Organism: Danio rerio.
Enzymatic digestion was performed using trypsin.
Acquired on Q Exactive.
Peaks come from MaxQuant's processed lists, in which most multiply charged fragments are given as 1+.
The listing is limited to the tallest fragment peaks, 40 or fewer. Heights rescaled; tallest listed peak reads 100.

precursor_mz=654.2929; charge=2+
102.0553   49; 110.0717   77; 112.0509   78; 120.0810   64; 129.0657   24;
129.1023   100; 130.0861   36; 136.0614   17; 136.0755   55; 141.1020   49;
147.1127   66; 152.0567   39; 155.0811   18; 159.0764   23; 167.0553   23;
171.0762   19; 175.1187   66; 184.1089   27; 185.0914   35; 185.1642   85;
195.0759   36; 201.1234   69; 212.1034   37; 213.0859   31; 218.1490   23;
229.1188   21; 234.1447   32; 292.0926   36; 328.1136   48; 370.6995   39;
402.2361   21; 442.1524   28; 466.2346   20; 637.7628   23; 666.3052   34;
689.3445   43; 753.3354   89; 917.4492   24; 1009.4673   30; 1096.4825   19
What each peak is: y1 at 147.1127 | y2 at 218.1490 | y4 at 466.2346 | y6 at 666.3052 | y7 at 753.3354 | y10 at 1096.4825 | b2 at 212.1034 | b4 at 442.1524 | y1-18 at 129.1023 | y1-17 at 130.0861 | y2-17 at 201.1234 | y4-64 at 402.2361 | y7-64 at 689.3445 | y9-64 at 917.4492 | b2-17 at 195.0759 | a2 at 184.1089 | int. PDD at 328.1136 | imm(E) at 102.0553
Proposed sequence: NPDDLSAETM[Oxidation]AK [99%]
Mods: oxidation on M10; Formula: C52H86N14O23S; Precursor error: +0.1 ppm; Bonds covered: 7 of 11; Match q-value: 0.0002